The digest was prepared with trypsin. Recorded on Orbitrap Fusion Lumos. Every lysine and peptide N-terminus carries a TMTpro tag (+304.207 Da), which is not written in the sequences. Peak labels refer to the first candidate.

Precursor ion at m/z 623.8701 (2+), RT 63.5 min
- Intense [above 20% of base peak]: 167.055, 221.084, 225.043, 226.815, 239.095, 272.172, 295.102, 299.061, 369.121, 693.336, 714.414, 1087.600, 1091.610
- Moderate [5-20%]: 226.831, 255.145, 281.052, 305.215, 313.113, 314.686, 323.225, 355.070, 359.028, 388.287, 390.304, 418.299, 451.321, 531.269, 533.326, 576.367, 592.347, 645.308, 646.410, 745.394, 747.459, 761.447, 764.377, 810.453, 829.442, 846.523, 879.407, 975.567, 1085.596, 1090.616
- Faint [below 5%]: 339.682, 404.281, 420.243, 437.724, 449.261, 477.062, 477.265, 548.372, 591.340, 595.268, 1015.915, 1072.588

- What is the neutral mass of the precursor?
  Mass (neutral) 1245.726 Da, computed as (m/z − 1.00728) × 2.

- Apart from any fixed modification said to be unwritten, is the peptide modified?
  None.

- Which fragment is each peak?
  y2 +PR 272.17, y6 714.41, y7 +D 829.44, b1 +I 418.30, b2 +D 533.33, b3 +L 646.41, b4 +T 747.46, b5 +V 846.52, b6 +E 975.57, y2-NH3 255.15, a1 390.30, cleaved tag 305.22

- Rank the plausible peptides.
  IDLTVEPR
Confidence: very strong

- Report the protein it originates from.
  Large ribosomal subunit protein bL25 (rplY, Q6MJR4), residues 5 to 12.

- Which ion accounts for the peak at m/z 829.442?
  That's y7 at m/z 829.442, in other words the last 7 residues (DLTVEPR), charge 1+.